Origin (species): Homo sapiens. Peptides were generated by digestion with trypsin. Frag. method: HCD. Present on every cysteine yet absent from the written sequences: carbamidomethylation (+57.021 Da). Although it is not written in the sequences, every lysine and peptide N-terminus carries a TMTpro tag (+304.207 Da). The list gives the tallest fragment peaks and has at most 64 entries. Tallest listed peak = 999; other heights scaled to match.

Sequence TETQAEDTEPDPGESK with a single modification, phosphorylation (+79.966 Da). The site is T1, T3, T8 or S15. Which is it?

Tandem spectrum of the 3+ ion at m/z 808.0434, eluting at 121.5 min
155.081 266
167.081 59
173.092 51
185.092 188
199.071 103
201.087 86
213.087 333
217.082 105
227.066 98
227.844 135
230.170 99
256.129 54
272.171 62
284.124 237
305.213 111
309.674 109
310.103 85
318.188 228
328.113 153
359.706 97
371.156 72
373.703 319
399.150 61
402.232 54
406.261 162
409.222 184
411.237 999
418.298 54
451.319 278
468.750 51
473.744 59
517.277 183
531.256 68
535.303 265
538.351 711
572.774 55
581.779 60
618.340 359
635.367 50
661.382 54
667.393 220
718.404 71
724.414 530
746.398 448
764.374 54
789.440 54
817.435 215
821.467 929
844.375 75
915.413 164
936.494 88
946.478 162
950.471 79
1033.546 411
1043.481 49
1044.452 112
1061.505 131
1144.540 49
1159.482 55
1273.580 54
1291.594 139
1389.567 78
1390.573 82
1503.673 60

Localized to T3: TET[Phospho]QAEDTEPDPGESK. On the basis of b1+ at 406.261 and b2+ at 535.303, the site that fits is T3, not T1. Fits T3, not T8: b4+ at 844.375, b5+ at 915.413 and b6+ at 1044.452. Compatible with y5++ at 411.237, y2+ at 538.351 and y5+ at 821.467: T3. Not compatible: S15.

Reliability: near certain, 99%
Explained peaks:
PG internal: 155.081
AE-CO internal: 173.092
PD-CO internal: 185.092
DT-H2O internal: 199.071
AE internal: 201.087
PD internal: 213.087
DT internal: 217.082
PGE internal: 284.124
cleaved tag: 305.213
PGES internal: 371.156
DPGE internal: 399.150
y5-H2O++: 402.232
b1+: 406.261
y5++: 411.237
y1+: 451.319
y6++: 468.750
y7++: 517.277
b2+: 535.303
y2+: 538.351
b3-H3PO4+: 618.340
y3+: 667.393
y4+: 724.414
b4-H3PO4+: 746.398
b5-H3PO4+: 817.435
y5+: 821.467
b4+: 844.375
b5+: 915.413
y6+: 936.494
b6-H3PO4+: 946.478
y7+: 1033.546
b6+: 1044.452
b7-H3PO4+: 1061.505
b7+: 1159.482
b9-H3PO4+: 1291.594
b9+: 1389.567
b9+ iso1: 1390.573
b11-H3PO4+: 1503.673